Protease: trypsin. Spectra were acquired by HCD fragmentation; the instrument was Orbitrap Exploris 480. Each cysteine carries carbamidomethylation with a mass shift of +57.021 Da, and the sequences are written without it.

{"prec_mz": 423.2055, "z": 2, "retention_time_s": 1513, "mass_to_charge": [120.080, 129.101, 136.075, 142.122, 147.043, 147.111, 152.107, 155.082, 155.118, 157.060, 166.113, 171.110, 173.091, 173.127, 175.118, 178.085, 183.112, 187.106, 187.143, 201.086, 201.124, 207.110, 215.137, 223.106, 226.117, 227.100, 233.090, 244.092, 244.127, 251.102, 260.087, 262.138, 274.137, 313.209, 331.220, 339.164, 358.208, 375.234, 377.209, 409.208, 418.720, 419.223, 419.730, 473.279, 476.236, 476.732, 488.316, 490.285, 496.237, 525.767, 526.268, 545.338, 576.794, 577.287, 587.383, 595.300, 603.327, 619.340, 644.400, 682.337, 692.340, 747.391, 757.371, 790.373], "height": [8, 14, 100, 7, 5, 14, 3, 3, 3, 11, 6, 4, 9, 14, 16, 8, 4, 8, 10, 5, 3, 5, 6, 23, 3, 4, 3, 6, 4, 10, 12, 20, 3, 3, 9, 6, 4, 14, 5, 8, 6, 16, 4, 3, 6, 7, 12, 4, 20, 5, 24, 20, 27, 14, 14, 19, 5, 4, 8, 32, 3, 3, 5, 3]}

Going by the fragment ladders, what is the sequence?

Given a precursor m/z of 423.2055 and a charge of 2+, the neutral mass equals 844.396 Da.

y series, read from the C-terminus, beginning at water plus a proton (19.018):
y1 147.111: +128.093 = K
y2 262.138: +115.027 = D
y3 409.208: +147.070 = F
y4 496.237: +87.029 = S
y5 595.300: +99.063 = V
y6 682.337: +87.037 = S
Going from the last y ion to the whole peptide (MH+): 163.07 = Y

Peptide match YSVSFDK; calc. mass 844.397 Da.

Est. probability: 99%
Interpreted peaks:
y1 147.111
y2 262.138
y3 409.208
y4 496.237
y5 595.300
y6 682.337
b2 251.102
y1-H2O 129.101
y2-H2O 244.127
y5-H2O 577.287
b2-H2O 233.090
a2 223.106
int(SV) 187.106
int(SVS) 274.137
immonium F 120.080
immonium Y 136.075